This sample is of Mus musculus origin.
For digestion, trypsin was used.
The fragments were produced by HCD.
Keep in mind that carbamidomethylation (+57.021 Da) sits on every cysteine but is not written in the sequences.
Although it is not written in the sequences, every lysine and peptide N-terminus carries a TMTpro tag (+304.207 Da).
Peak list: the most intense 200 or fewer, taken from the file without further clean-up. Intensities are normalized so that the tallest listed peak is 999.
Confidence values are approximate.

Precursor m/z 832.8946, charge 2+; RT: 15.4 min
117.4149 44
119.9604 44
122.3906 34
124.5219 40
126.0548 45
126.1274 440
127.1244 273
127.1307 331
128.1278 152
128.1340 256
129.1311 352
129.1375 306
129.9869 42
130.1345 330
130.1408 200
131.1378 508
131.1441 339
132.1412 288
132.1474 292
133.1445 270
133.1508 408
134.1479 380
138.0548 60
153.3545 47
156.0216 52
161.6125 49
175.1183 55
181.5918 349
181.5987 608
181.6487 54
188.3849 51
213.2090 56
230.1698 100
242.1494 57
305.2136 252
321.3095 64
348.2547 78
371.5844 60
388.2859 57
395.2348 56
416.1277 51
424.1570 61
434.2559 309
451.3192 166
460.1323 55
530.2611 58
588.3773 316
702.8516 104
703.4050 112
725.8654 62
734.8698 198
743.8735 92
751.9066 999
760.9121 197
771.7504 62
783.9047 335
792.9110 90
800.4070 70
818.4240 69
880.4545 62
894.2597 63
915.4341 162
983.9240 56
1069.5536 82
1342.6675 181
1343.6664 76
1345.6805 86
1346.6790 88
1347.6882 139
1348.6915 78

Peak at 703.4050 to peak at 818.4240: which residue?
Observed 115.0190, residue mass 115.0269, matched to aspartate (D).

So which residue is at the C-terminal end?
Lysine (K)

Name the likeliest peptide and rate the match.
EVS[Phospho]M[Oxidation]DDHK
Match probability: 99%
Other contenders: nothing close

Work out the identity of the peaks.
- reporter ion, 131.1378
- reporter ion, 126.1274
- reporter ion, 133.1508
- reporter ion, 134.1479
- reporter ion, 129.1311
- reporter ion, 131.1441
- precursor-H3PO4++, 783.9047
- reporter ion, 127.1307
- reporter ion, 130.1345
- y2, 588.3773
- b1, 434.2559
- reporter ion, 129.1375
- reporter ion, 132.1474
- reporter ion, 132.1412
- reporter ion, 127.1244
- reporter ion, 133.1445
- reporter ion, 128.1340
- cleaved tag, 305.2136
- reporter ion, 130.1408
- y1, 451.3192
- reporter ion, 128.1278
- y3, 703.4050
- y4, 818.4240

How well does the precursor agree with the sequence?
Compared with the calculated m/z (832.8960), the error amounts to -1.6 ppm.

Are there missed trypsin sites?
No missed cleavages.